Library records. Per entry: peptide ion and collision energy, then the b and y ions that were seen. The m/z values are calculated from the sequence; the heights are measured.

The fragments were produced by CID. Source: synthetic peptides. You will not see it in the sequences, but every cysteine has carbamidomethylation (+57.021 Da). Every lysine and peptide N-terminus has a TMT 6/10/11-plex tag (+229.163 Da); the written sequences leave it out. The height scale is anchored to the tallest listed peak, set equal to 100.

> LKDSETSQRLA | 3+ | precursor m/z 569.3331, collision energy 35
338.193 = 1 y(6)++
343.254 = 2 b(1)+
350.760 = 4 b(2)++
359.240 = 5 y(3)+
408.273 = 100 b(3)++
451.789 = 3 b(4)++
487.299 = 2 y(4)+
516.310 = 21 b(5)++
574.331 = 2 y(5)+
610.350 = 9 b(7)++
674.380 = 9 b(8)++
675.378 = 12 y(6)+
682.373 = 12 y(10)++
752.430 = 1 b(9)++
804.421 = 2 y(7)+
891.453 = 32 y(8)+
1006.480 = 2 y(9)+

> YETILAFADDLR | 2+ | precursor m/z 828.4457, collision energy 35
288.203 = 72 y(2)+
393.234 = 11 b(1)+
403.230 = 18 y(3)+
404.203 = 2 y(7)++
518.257 = 2 y(4)+
522.276 = 25 b(2)+
589.294 = 5 y(5)+
623.324 = 26 b(3)+
736.408 = 50 b(4)+
807.400 = 16 y(7)+
849.492 = 47 b(5)+
920.484 = 86 y(8)+
1033.568 = 13 y(9)+
1067.597 = 23 b(7)+
1134.615 = 30 y(10)+
1138.635 = 13 b(8)+
1253.661 = 34 b(9)+
1263.658 = 19 y(11)+
1368.688 = 100 b(10)+
1481.773 = 19 b(11)+

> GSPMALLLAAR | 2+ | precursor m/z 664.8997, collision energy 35
246.156 = 3 y(2)+
287.192 = 21 b(1)+
317.193 = 6 y(3)+
374.224 = 47 b(2)+
430.277 = 9 y(4)+
471.276 = 2 b(3)+
543.361 = 12 y(5)+
602.317 = 20 b(4)+
673.354 = 54 b(5)+
727.482 = 14 y(7)+
786.438 = 83 b(6)+
858.523 = 6 y(8)+
899.522 = 56 b(7)+
955.576 = 100 y(9)+
1012.606 = 32 b(8)+
1042.608 = 20 y(10)+
1083.643 = 27 b(9)+
1154.681 = 22 b(10)+

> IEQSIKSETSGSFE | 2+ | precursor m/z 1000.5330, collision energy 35
343.254 = 10 b(1)+
472.297 = 17 b(2)+
526.214 = 2 y(5)+
600.355 = 11 b(3)+
622.884 = 6 b(7)++
627.262 = 3 y(6)+
657.343 = 5 y(10)++
687.387 = 44 b(4)+
700.859 = 8 y(11)++
737.930 = 13 b(9)++
756.305 = 7 y(7)+
764.888 = 9 y(12)++
781.445 = 20 b(10)++
800.472 = 18 b(5)+
809.956 = 8 b(11)++
829.410 = 5 y(13)++
843.337 = 6 y(8)+
853.472 = 68 b(12)++
927.006 = 100 b(13)++
1157.729 = 10 b(6)+
1200.595 = 12 y(9)+
1244.761 = 3 b(7)+
1313.679 = 6 y(10)+
1373.804 = 6 b(8)+
1400.711 = 6 y(11)+
1474.852 = 2 b(9)+
1528.769 = 6 y(12)+
1657.812 = 5 y(13)+

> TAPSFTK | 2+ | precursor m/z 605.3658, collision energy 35
331.218 = 31 b(1)+
356.216 = 1 y(4)++
376.276 = 17 y(1)+
402.255 = 50 b(2)+
404.742 = 3 y(5)++
477.323 = 11 y(2)+
499.308 = 1 b(3)+
586.340 = 4 b(4)+
624.392 = 7 y(3)+
711.424 = 6 y(4)+
733.408 = 6 b(5)+
808.477 = 100 y(5)+
834.456 = 7 b(6)+
879.514 = 30 y(6)+

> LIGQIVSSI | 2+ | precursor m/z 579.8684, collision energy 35
219.134 = 15 y(2)+
306.166 = 34 y(3)+
343.254 = 4 b(1)+
405.234 = 15 y(4)+
456.338 = 7 b(2)+
513.360 = 1 b(3)+
518.318 = 6 y(5)+
641.418 = 11 b(4)+
703.398 = 6 y(7)+
754.502 = 43 b(5)+
816.483 = 4 y(8)+
853.571 = 100 b(6)+
940.603 = 32 b(7)+
1027.635 = 4 b(8)+

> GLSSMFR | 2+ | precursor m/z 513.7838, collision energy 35
175.119 = 26 y(1)+
287.192 = 11 b(1)+
322.187 = 5 y(2)+
400.276 = 14 b(2)+
453.228 = 4 y(3)+
487.308 = 13 b(3)+
540.260 = 5 y(4)+
574.340 = 39 b(4)+
627.292 = 17 y(5)+
705.380 = 100 b(5)+
740.376 = 6 y(6)+
852.449 = 60 b(6)+

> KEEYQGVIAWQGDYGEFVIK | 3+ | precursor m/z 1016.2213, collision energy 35
358.739 = 2 b(2)++
376.276 = 15 y(1)+
423.260 = 4 b(3)++
489.360 = 18 y(2)+
504.792 = 2 b(4)++
568.821 = 7 b(5)++
587.428 = 3 b(1)+
588.428 = 14 y(3)+
597.332 = 23 b(6)++
646.866 = 63 b(7)++
692.869 = 2 y(10)++
703.408 = 68 b(8)++
716.471 = 3 b(2)+
735.497 = 23 y(4)+
738.927 = 100 b(9)++
785.909 = 3 y(11)++
821.427 = 2 y(12)++
831.966 = 23 b(10)++
845.513 = 14 b(3)+
864.539 = 7 y(5)+
895.996 = 62 b(11)++
921.561 = 35 y(6)+
924.506 = 16 b(12)++
927.504 = 3 y(14)++
982.020 = 59 b(13)++
1063.552 = 27 b(14)++
1084.624 = 24 y(7)+
1092.062 = 11 b(15)++
1136.635 = 7 b(5)+
1156.584 = 28 b(16)++
1193.657 = 4 b(6)+
1199.651 = 10 y(8)+
1230.618 = 18 y(19)++
1256.672 = 47 y(9)+
1279.652 = 24 b(18)++
1292.725 = 14 b(7)+
1336.194 = 17 b(19)++
1384.731 = 15 y(10)+
1405.809 = 13 b(8)+
1476.846 = 13 b(9)+
1570.810 = 11 y(11)+
1641.847 = 8 y(12)+
1662.926 = 4 b(10)+
1754.932 = 3 y(13)+
1790.984 = 1 b(11)+

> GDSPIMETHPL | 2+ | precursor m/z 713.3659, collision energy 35
229.155 = 27 y(2)+
287.192 = 2 b(1)+
366.214 = 5 y(3)+
402.219 = 22 b(2)+
467.261 = 12 y(4)+
489.251 = 9 b(3)+
512.760 = 1 y(9)++
586.303 = 18 b(4)+
596.304 = 6 y(5)+
599.292 = 100 b(9)++
647.819 = 11 b(10)++
727.344 = 4 y(6)+
830.428 = 26 b(6)+
840.428 = 2 y(7)+
937.481 = 9 y(8)+
959.471 = 62 b(7)+
1024.513 = 15 y(9)+
1060.518 = 90 b(8)+
1197.577 = 60 b(9)+